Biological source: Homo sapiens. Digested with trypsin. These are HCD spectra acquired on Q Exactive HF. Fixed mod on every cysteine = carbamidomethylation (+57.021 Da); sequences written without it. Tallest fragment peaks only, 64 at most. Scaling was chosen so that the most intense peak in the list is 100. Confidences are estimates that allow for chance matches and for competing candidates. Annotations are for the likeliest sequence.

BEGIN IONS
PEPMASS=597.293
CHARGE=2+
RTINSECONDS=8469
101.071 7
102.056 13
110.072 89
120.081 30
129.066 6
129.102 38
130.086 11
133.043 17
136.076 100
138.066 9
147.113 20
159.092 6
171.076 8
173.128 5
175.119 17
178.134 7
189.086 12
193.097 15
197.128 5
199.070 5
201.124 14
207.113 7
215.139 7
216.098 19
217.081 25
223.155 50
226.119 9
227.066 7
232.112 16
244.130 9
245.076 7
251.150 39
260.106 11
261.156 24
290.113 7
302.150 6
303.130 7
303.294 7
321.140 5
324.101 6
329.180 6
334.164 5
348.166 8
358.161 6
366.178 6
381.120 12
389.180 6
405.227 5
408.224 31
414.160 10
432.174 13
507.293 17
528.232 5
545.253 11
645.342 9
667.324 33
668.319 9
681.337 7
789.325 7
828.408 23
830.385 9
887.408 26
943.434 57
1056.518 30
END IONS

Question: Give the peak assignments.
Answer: 102.056 (imm(E)) | 110.072 (imm(H)) | 120.081 (imm(F)) | 175.119 (y1) | 223.155 (a2) | 251.150 (b2) | 348.166 (b3-H2O) | 366.178 (b3) | 405.227 (y3) | 681.337 (y5) | 828.408 (y6) | 943.434 (y7) | 1056.518 (y8)

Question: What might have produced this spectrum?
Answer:
* HLDFFEMVR, 99%
Apparently also in the isolation window: TDSQLEDLGYCVFNK, charge 3, m/z 596.94; its peaks: 147.113 (y1) | 217.081 (b2) | 261.156 (y2) | 408.224 (y3) | 432.174 (b4) | 507.293 (y4) | 545.253 (b5) | 667.324 (y5) | 789.325 (b7) | 830.385 (y6) | 887.408 (y7)